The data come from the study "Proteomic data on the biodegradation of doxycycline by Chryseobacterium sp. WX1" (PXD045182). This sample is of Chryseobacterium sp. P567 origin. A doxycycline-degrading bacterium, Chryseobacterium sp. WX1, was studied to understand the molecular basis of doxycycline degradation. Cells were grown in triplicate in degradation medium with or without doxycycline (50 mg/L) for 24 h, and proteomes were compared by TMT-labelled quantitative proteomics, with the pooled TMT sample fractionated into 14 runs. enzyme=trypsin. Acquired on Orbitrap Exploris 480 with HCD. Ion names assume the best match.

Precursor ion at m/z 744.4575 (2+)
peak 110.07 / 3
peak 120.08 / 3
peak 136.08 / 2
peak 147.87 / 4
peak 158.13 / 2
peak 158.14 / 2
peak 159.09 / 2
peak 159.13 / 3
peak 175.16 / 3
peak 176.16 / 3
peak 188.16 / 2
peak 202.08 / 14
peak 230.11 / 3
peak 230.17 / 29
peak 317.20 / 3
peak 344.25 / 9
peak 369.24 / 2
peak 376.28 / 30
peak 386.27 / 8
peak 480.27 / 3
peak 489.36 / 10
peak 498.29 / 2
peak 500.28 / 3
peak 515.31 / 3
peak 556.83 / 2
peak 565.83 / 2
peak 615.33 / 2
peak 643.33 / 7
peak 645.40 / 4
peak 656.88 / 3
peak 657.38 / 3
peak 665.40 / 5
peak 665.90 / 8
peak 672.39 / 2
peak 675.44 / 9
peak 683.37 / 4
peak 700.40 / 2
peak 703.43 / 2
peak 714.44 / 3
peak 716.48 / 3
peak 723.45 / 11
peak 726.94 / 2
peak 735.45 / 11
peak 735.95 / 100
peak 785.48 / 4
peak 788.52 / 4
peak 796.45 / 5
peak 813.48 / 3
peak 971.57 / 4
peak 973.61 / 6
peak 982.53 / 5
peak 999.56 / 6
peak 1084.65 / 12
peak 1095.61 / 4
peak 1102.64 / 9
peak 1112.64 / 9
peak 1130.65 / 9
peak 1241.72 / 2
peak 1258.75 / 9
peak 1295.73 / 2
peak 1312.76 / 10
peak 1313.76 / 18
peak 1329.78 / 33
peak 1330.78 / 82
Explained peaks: y1 (376.28) | y2 (489.36) | y3 (675.44) | y4 (788.52) | y6 (973.61) | y7 (1102.64) | b1 (386.27) | b2 (515.31) | b5 (813.48) | b6 (999.56) | b6^2 (500.28) | b7 (1112.64) | b7^2 (556.83) | y7-H2O (1084.65) | b2-NH3 (498.29) | b4-NH3 (683.37) | b5-NH3 (796.45) | b6-NH3 (982.53) | b7-NH3 (1095.61) | a5 (785.48) | a6 (971.57) | precursor-H2O^2 (735.45) | precursor-NH3^2 (735.95) | imm. W (159.09) | tag ion (230.17)
Peptide call: [TMT6plex]-REGQLWIK[TMT6plex]
Chance of being right: 0.99
Modified residues: a TMT 6/10/11-plex tag on the N-terminus and a TMT 6/10/11-plex tag on K8 | Mass error: -1.4 ppm | Share of listed intensity explained: 50% | Bonds covered: 6 of 7 | Observed mass: 1486.900 Da | Residues the ladder does not order: G3-Q4